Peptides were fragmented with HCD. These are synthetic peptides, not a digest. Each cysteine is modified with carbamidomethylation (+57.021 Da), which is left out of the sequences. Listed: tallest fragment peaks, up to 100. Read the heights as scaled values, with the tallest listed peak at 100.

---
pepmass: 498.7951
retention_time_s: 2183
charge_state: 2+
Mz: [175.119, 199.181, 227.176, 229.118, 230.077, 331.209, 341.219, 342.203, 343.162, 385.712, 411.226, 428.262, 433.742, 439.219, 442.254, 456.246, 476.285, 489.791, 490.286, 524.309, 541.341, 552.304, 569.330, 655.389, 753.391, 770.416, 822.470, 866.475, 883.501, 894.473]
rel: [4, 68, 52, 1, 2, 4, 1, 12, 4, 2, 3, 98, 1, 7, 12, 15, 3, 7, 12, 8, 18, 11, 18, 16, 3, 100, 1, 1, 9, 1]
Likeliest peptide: LLDNLPGVR
Match confidence: confident
Modified residues: none; Calculated monoisotopic mass: 995.5764 Da; Bonds covered: 7 of 8; Neutral mass: 995.576 Da
Peak labels: 175.119 [y1], 199.181 [a2], 227.176 [b2], 229.118 [int(LD)], 230.077 [int(DN)], 331.209 [y3], 342.203 [b3], 343.162 [int(LDN)], 385.712 [y7^2], 428.262 [y4], 433.742 [y8-NH3^2], 439.219 [b4-NH3], 442.254 [y8^2], 456.246 [b4], 489.791 [parent-H2O^2], 490.286 [parent-NH3^2], 541.341 [y5], 552.304 [b5-NH3], 569.330 [b5], 655.389 [y6], 753.391 [y7-NH3], 770.416 [y7], 822.470 [b8], 866.475 [y8-NH3], 883.501 [y8]